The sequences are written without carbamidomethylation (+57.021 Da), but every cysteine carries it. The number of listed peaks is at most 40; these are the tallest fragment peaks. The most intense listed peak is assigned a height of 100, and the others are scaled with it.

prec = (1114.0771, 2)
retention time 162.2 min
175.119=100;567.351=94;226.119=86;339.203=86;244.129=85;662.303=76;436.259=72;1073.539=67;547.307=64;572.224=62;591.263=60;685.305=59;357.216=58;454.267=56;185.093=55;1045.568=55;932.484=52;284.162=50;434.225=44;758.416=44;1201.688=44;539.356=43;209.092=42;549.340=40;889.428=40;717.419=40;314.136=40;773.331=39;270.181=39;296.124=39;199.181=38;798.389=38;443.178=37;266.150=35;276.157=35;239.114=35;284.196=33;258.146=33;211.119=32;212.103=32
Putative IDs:
1) DKLPSEEELIALVQAGEEEK, 90%
Formula: C96H159N23O37 | Precursor error: +5.8 ppm | Matched intensity: 51% | Bonds covered: 8 of 19 | Protein: MIR domain-containing protein (CHLRE_16g665450v5, A0A2K3CTW4) | Residues: 594-613 | Measured neutral mass: 2226.140 Da | Stretches of unproven order: D1-K2, S5-I10, A11-L12, V13-Q14, G16-E18, E19-K20
Matched peaks:
  276.157 y2
  591.263 y5
  662.303 y6
  889.428 y8
  1073.539 y10
  244.129 b2
  357.216 b3
  454.267 b4
  258.146 y2-H2O
  773.331 y7-NH3
  226.119 b2-H2O
  339.203 b3-H2O
  436.259 b4-H2O
  284.196 internal ALV
  296.124 internal PSE-H2O
  314.136 internal PSE
  443.178 internal PSEE
  572.224 internal PSEEE
  685.305 internal PSEEEL

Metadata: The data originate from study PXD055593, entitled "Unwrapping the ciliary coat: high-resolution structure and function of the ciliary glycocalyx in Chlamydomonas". The sample derives from Chlamydomonas reinhardtii. Conditions of this sample: strain: M32; genotype: wild type; material: isolated cilia. The proteins were cleaved with trypsin. Fragmentation was carried out by HCD, with Q Exactive HF as the instrument.